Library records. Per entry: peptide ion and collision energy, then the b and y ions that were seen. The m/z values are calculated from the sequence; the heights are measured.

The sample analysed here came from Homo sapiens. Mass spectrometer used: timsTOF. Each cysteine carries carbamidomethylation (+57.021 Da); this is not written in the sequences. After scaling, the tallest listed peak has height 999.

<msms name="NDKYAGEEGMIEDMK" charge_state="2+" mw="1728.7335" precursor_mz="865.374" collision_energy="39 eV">
<masses>393.180 521.235 522.223 592.273 635.307 649.294 766.347 823.369 907.379 952.411 964.401 1081.454 1095.441 1138.475 1208.525 1209.513 1372.576 1452.595 1583.635 1615.698</masses>
<heights>777 270 896 801 547 468 270 999 753 278 571 396 309 547 484 373 380 436 516 420</heights>
<annotation>"y3" "b4" "y4" "b5" "y5" "b6" "y6" "y7" "b8" "y8" "b9" "y9" "b10" "y10" "b11" "y11" "y12" "b13" "b14" "y14"</annotation>
</msms>

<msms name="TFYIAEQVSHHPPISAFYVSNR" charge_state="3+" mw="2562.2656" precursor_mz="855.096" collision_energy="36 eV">
<masses>249.123 412.187 577.304 625.830 638.326 806.405 810.912 854.428 856.431 889.947 952.477 984.490 1020.008 1076.550 1158.082 1250.653</masses>
<heights>769 502 297 999 400 684 666 200 866 630 406 400 345 388 436 291</heights>
<annotation>"b2" "b3" "y10++" "y11++" "y5" "y14++" "b14++" "b15++" "y7" "b16++" "b8" "y17++" "y18++" "y19++" "y20++" "y11"</annotation>
</msms>

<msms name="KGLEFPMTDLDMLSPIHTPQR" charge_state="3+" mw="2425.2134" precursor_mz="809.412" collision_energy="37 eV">
<masses>299.208 303.178 319.672 400.230 402.210 424.741 428.250 452.733 468.257 501.278 510.247 524.799 566.789 575.319 590.319 624.302 638.337 647.832 672.372 689.823 704.374 746.365 751.421 789.881 803.412 848.474 894.949 904.460 926.458 935.506 963.479 999.992 1014.002 1019.487 1048.590 1064.514 1126.558 1132.571 1149.567 1247.598 1294.657 1378.638 1578.754</masses>
<heights>430 300 600 507 579 725 233 890 942 362 807 725 357 606 942 440 321 502 352 662 999 466 223 326 554 963 528 445 554 694 399 321 518 414 217 393 621 435 497 217 197 280 336</heights>
<annotation>"b3" "y2" "y5++" "y3" "b7++" "y7++" "b4" "b8++" "y8++" "y4" "b9++" "y9++" "b10++" "b5" "y10++" "b11++" "y5" "y11++" "b6" "b12++" "y12++" "b13++" "y6" "b14++" "b7" "y7" "b16++" "b8" "y16++" "y8" "b17++" "y17++" "b18++" "b9" "y9" "y18++" "b20++" "b10" "y20++" "b11" "y11" "b12" "b14"</annotation>
</msms>

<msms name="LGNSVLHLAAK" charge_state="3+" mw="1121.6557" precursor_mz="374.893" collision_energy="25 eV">
<masses>289.187 402.271 419.761 539.330 652.414 721.399 751.482 838.515</masses>
<heights>541 447 999 419 536 335 307 212</heights>
<annotation>"y3" "y4" "y8++" "y5" "y6" "b7" "y7" "y8"</annotation>
</msms>

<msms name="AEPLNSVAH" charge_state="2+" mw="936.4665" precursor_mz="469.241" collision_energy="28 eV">
<masses>227.114 326.182 413.214 525.267 527.257 612.299 640.341 711.367 737.394</masses>
<heights>224 275 180 235 999 309 393 220 503</heights>
<annotation>"y2" "y3" "y4" "b5" "y5" "b6" "y6" "b7" "y7"</annotation>
</msms>

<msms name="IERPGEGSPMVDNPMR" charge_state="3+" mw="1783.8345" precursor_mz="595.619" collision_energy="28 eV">
<masses>306.159 366.179 403.212 413.706 462.233 480.225 517.255 527.753 632.282 682.352 693.811 731.350 739.373 771.861 826.405 836.383 862.391 959.444 1054.499 1382.637</masses>
<heights>416 520 442 583 619 786 370 609 791 593 926 578 260 172 999 359 437 552 401 437</heights>
<annotation>"y2" "y6++" "y3" "b8++" "b9++" "y8++" "y4" "b10++" "y5" "b6" "y13++" "y6" "b7" "y14++" "b8" "y15++" "y7" "y8" "b10" "b13"</annotation>
</msms>

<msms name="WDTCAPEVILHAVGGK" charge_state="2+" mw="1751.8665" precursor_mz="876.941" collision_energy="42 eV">
<masses>261.156 302.114 360.224 403.161 431.261 563.192 568.320 634.229 681.404 731.282 794.488 860.324 893.557 959.393 1022.599 1072.477 1119.652 1185.561 1190.689 1350.720 1393.657 1451.767 1492.725 1566.794</masses>
<heights>196 891 324 871 776 425 932 668 823 351 419 466 459 601 547 297 999 236 621 155 250 223 283 526</heights>
<annotation>"y3" "b2" "y4" "b3" "y5" "b4" "y6" "b5" "y7" "b6" "y8" "b7" "y9" "b8" "y10" "b9" "y11" "b10" "y12" "y13" "b12" "y14" "b13" "y15"</annotation>
</msms>

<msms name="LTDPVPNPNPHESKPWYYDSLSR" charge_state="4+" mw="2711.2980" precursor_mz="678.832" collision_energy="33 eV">
<masses>330.166 427.219 462.267 526.287 577.294 593.780 657.828 737.383 740.357 765.865 882.921 903.421 988.469 1045.490 1089.500 1094.016 1143.551 1169.542 1186.553 1401.680 1530.722</masses>
<heights>899 250 195 330 310 615 420 230 230 315 345 375 589 340 125 999 544 310 365 205 160</heights>
<annotation>"b3" "b4" "y4" "b5" "y5" "y9++" "y10++" "b7" "y6" "y12++" "y14++" "y7" "y16++" "y17++" "y8" "y18++" "y19++" "b20++" "y9" "y11" "y12"</annotation>
</msms>

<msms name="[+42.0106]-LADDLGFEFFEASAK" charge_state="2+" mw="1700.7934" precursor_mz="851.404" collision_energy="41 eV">
<masses>227.139 305.182 342.166 376.219 457.193 505.262 570.277 627.298 652.330 774.367 799.398 903.409 928.441 1050.478 1075.510 1132.531 1245.615 1360.642 1475.669 1546.706</masses>
<heights>63 69 146 104 999 109 194 69 118 109 122 117 236 91 48 165 71 85 44 65</heights>
<annotation>"b2" "y3" "b3" "y4" "b4" "y5" "b5" "b6" "y6" "b7" "y7" "b8" "y8" "b9" "y9" "y10" "y11" "y12" "y13" "y14"</annotation>
</msms>

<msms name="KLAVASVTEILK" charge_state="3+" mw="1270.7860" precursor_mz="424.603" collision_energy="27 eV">
<masses>260.197 313.223 373.281 412.292 502.324 563.348 570.361 572.353 603.371 669.429 702.440 789.472 860.509</masses>
<heights>512 512 537 999 393 524 275 156 231 680 462 631 312</heights>
<annotation>"y2" "b3" "y3" "b4" "y4" "b11++" "b6" "y11++" "y5" "b7" "y6" "y7" "y8"</annotation>
</msms>

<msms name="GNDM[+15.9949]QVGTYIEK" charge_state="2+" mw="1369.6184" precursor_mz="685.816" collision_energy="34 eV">
<masses>276.155 287.099 389.239 434.134 552.303 562.193 653.350 661.261 710.372 718.282 809.440 819.330 937.499 1084.534 1095.478 1199.561</masses>
<heights>822 666 836 380 272 380 999 421 924 394 822 231 367 238 367 197</heights>
<annotation>"y2" "b3" "y3" "b4" "y4" "b5" "y5" "b6" "y6" "b7" "y7" "b8" "y8" "y9" "b10" "y10"</annotation>
</msms>